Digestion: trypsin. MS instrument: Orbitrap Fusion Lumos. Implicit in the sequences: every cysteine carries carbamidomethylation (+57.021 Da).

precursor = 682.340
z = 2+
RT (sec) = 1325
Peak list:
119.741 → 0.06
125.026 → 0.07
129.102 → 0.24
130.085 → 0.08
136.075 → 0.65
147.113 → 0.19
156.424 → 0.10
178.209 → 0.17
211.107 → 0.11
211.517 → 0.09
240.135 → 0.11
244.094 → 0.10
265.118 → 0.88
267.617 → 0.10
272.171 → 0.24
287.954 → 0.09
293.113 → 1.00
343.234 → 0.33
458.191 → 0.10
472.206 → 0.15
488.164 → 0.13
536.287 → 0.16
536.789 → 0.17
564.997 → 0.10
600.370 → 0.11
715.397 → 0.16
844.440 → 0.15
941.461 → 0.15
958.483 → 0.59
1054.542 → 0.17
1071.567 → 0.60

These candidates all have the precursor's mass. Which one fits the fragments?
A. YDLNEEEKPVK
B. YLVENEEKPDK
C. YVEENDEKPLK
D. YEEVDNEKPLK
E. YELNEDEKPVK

YELNEDEKPVK, listed as E. b and y ions matched to peaks: 3 for A, 1 for B, 1 for C, 4 for D and 9 for E.

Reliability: 99%
Explained peaks:
293.113,b2
265.118,a2
136.075,imm(Y)
1071.567,y9
958.483,y8
343.234,y3
129.102,y1-H2O
147.113,y1
1054.542,y9-NH3
536.789,y9²⁺ iso1
536.287,y9²⁺
715.397,y6
844.440,y7
941.461,y8-NH3
472.206,LNED internal
488.164,NEDE internal
600.370,y5
244.094,NE internal
130.085,y1-NH3